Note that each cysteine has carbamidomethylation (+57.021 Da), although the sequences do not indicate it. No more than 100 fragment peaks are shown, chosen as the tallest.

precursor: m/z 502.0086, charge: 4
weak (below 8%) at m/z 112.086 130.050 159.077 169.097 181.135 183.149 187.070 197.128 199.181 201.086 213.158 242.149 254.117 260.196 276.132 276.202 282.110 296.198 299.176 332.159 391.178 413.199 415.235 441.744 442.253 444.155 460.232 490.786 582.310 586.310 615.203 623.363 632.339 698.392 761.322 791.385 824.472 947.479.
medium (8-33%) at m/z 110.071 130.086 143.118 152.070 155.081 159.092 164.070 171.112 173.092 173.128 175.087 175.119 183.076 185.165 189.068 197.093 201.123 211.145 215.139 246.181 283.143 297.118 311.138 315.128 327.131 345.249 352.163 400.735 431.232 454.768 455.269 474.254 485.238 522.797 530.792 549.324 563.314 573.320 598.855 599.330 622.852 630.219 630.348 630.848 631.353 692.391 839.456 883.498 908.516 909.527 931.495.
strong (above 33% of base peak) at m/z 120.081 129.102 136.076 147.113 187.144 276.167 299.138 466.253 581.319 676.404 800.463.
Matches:
#1 EANM[Oxidation]EGIVTIMGLKPETR | 98%
Molecular formula: C84H145N23O29S2
Calculated monoisotopic mass: 2004.0020 Da
Error: +1.6 ppm
Explained intensity: 22%
Organism: Mus musculus
Measured neutral mass: 2004.005 Da
Assigned peaks: 175.119 -> y1, 276.167 -> y2, 630.348 -> y5, 800.463 -> y7, 400.735 -> y7++, 931.495 -> y8, 466.253 -> y8++, 522.797 -> y9++, 573.320 -> y10++, 622.852 -> y11++, 201.086 -> b2, 315.128 -> b3, 761.322 -> b7, 485.238 -> y4-NH3, 183.076 -> b2-H2O, 297.118 -> b3-H2O, 444.155 -> b4-H2O, 630.219 -> b6-H2O, 173.092 -> a2, 415.235 -> IMGL internal, 112.086 -> imm(R-NH3)

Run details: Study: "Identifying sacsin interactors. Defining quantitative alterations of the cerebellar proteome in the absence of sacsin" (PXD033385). Organisms in this study: Homo sapiens and Mus musculus. Mouse cerebellum lysed in 8 M urea, in-solution trypsin digestion, label-free nLC-ESI-MS/MS on Orbitrap Exploris 480; sacsin immunoprecipitation eluates from differentiated SH-SY5Y cells analysed on Q Exactive HF. Conditions of this sample: strain: C57BL/6; material: cerebellum; genotype: wild type; extract: whole tissue lysate (8 M urea); method: Orbitrap Exploris 480. Enzyme used for proteolysis: trypsin. Fragmentation technique: HCD.